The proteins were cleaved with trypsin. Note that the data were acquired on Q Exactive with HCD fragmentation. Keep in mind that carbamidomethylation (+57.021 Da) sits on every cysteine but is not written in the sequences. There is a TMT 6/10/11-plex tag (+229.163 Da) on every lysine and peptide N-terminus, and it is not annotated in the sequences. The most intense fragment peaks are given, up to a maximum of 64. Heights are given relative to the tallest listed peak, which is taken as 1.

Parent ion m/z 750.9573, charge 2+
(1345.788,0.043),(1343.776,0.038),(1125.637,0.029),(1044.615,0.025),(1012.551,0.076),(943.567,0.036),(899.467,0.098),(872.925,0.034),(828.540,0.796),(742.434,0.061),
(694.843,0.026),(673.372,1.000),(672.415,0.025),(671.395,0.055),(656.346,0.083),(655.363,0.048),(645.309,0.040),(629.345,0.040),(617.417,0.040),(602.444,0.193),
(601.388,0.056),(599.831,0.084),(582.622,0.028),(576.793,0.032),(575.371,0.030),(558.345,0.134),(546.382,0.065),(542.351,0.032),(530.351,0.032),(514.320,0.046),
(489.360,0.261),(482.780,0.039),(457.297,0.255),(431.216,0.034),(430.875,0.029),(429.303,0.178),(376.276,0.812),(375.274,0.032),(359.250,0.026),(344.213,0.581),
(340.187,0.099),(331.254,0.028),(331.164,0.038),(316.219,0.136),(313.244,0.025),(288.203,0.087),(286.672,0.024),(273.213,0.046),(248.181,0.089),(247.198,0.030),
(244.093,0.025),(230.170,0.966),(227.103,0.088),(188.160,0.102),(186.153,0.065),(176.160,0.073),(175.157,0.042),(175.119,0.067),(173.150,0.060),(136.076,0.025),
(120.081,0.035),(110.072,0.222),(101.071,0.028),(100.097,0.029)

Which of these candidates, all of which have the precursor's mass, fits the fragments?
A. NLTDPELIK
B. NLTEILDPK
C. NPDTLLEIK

Choice A (NLTDPELIK). Matches among the b and y ions: 13 for A, 7 for B and 5 for C.

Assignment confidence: secure
Ions assigned: 376.276 (y(1)+), 489.360 (y(2)+), 602.444 (y(3)+), 828.540 (y(5)+), 943.567 (y(6)+), 1044.615 (y(7)+), 344.213 (b(1)+), 457.297 (b(2)+), 558.345 (b(3)+), 673.372 (b(4)+), 899.467 (b(6)+), 1012.551 (b(7)+), 1125.637 (b(8)+), 359.250 (y(1)-NH3+), 655.363 (b(4)-H2O+), 656.346 (b(4)-NH3+), 316.219 (a(1)+), 429.303 (a(2)+), 530.351 (a(3)+), 227.103 (int(PE)), 340.187 (int(PEL)), 230.170 (cleaved tag)